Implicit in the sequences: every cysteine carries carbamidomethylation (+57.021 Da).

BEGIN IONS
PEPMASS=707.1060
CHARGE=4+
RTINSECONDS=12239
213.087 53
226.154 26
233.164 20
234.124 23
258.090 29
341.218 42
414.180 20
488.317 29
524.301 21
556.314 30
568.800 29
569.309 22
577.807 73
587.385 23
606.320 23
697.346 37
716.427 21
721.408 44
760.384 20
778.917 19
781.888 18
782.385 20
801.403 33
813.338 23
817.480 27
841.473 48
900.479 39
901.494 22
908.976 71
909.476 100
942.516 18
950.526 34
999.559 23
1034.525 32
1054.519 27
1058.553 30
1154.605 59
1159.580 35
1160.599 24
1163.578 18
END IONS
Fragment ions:
488.317: y4+
587.385: y5+
716.427: y6+
817.480: y7+
1034.525: y9+
1163.578: y10+
Rank 1: VCFEAKVTQNLPM[Oxidation]KEGCTEVSLLR
Est. probability: 0.90
Not ruled out: none close
PTMs: oxidation on M13 | Molecular formula: C120H201N33O39S3 | Precursor mass error: +1.0 ppm | Matched intensity: 12% | Bonds covered: 6 of 23

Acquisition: The origin of the sample is Homo sapiens. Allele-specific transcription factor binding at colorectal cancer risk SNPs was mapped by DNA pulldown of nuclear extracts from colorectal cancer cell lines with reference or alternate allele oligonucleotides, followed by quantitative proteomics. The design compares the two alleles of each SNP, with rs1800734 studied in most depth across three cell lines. Recorded for this sample: strain: LoVo. The enzyme used for digestion was trypsin. The fragments were produced by HCD.